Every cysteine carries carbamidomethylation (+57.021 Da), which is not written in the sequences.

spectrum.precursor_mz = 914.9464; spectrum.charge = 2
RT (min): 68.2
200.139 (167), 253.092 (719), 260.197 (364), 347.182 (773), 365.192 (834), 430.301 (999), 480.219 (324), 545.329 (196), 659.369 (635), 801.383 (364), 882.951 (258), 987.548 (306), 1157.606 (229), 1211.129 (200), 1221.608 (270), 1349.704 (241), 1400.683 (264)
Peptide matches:
1. NIHDQSM(+15.99)TNINDGLLK [0.99]
Modified residues: oxidation on M7
Calculated monoisotopic mass: 1827.8785 Da
Explained intensity: 87%
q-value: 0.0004
Stretches of unproven order: N1-I2, S6-M7, T8-I10, G13-L14, L15-K16
Ion assignments: [(430.301, "y4"), (365.192, "b3"), (347.182, "b3-H2O"), (253.092, "HD internal"), (659.369, "y6"), (260.197, "y2"), (801.383, "y14²⁺"), (480.219, "b4"), (987.548, "y9"), (1221.608, "y11"), (1157.606, "y11-CH4SO"), (545.329, "y5"), (200.139, "a2")]

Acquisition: Cleavage enzyme: trypsin. Instrument for these spectra: Q Exactive Plus.